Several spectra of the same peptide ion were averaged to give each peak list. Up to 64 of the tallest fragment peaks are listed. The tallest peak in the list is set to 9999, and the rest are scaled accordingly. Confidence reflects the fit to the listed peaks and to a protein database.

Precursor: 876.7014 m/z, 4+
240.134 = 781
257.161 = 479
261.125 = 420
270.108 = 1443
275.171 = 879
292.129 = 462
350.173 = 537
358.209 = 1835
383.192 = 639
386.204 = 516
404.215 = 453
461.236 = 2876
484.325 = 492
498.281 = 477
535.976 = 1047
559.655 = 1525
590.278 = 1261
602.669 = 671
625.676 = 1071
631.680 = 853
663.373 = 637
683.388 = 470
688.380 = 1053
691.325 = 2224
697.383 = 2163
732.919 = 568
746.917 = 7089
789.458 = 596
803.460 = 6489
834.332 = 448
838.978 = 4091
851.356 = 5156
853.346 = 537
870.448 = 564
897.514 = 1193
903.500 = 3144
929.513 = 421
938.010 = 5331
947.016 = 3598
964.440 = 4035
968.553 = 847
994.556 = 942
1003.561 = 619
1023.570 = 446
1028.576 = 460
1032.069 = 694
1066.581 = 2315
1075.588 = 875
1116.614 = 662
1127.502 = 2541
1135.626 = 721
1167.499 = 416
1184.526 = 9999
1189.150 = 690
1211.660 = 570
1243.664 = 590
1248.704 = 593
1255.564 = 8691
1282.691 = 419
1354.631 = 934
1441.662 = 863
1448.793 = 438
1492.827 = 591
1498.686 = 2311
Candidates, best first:
  TKQPFGLLHGGASVVLAESIGSVAGYLC[Carbamidomethyl]TEGEQK (0.99)
Mods: carbamidomethylation on C28; Theoretical neutral mass: 3502.7766 Da; Source protein: 1,4-dihydroxy-2-naphthoyl-CoA hydrolase (menI, P77781); Position in protein: 46-79; Residues whose order the peaks leave open: T1-Q3, P4-V14, Q33-K34
Peaks accounted for: {"y(10)": 1184.526, "y(11)": 1255.564, "b(15)++": 746.917, "b(16)++": 803.460, "b(19)-H2O++": 938.010, "y(7)": 851.356, "b(17)++": 838.978, "y(8)": 964.440, "b(19)++": 947.016, "b(18)++": 903.500, "y(4)": 461.236, "y(9)": 1127.502, "b(22)-H2O++": 1066.581, "y(14)": 1498.686, "y(6)": 691.325, "b(14)++": 697.383, "b(3)": 358.209, "b(17)+++": 559.655, "y(5)": 590.278, "b(21)+++": 688.380, "b(16)+++": 535.976, "b(20)-H2O++": 994.556, "y(12)": 1354.631, "y(2)": 275.171, "b(22)++": 1075.588, "y(13)": 1441.662, "b(19)+++": 631.680, "b(21)++": 1032.069, "b(25)++": 1189.150, "b(18)+++": 602.669, "b(23)-NH3++": 1116.614, "b(20)++": 1003.561, "b(15)": 1492.827, "y(3)-H2O": 386.204, "y(2)-H2O": 257.161, "b(15)+++": 498.281, "int. AGY": 292.129, "y(3)": 404.215, "y(7)-NH3": 834.332, "y(10)-NH3": 1167.499}

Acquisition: The sample analysed here came from Escherichia coli. These are HCD spectra.